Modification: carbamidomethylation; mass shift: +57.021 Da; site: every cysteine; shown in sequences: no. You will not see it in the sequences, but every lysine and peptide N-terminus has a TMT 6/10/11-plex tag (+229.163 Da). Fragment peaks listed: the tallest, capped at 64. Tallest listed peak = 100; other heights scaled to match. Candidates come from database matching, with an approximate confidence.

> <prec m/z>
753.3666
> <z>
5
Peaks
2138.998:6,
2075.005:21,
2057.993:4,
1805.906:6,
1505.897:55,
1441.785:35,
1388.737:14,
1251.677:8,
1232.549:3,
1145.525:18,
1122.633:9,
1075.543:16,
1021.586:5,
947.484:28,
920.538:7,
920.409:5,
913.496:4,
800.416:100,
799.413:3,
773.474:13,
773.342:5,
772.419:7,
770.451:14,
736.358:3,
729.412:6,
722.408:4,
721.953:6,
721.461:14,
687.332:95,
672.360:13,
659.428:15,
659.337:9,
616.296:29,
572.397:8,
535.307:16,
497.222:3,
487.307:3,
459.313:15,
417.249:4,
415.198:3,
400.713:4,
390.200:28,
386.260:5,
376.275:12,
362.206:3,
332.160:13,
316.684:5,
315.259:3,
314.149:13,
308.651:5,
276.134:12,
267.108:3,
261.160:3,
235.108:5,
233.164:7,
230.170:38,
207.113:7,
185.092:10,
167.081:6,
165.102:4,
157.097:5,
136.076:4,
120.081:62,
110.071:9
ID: CPEALFQPCFLGMESCGIHETTFNSIMK (very likely)
Modified residues: only the fixed ones | Elemental formula: C159[13C]8H258N38[15N]2O48S5 | Theoretical neutral mass: 3761.7790 Da | Matched intensity: 52% | Backbone bonds with an ion: 8 of 27 | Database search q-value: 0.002 | Order not shown by the fragments: P2-E3, P8-H19, E20-M27
Interpreted peaks: y1+ 376.275; b1+ 390.200; b3+ 616.296; b4+ 687.332; b5+ 800.416; b6+ 947.484; b7+ 1075.543; b19++ 1232.549; a1+ 362.206; a4+ 659.337; a5+ 772.419; int LF-CO 233.164; int LF 261.160; int HE 267.108; int FQ 276.134; imm H 110.071; imm F 120.081; cleaved tag 230.170

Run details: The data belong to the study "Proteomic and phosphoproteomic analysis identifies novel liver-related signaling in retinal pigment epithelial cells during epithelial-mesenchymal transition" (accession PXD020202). The biological source of the sample is Homo sapiens. Sample details: strain: hiPSC-derived retinal pigment epithelium (from IMR-90 fibroblast iPSCs); material: cells. The protein sample was treated with trypsin for digestion. Acquisition was done on Q Exactive. Fragment peaks have been charge-reduced to 1+ wherever their charge could be determined.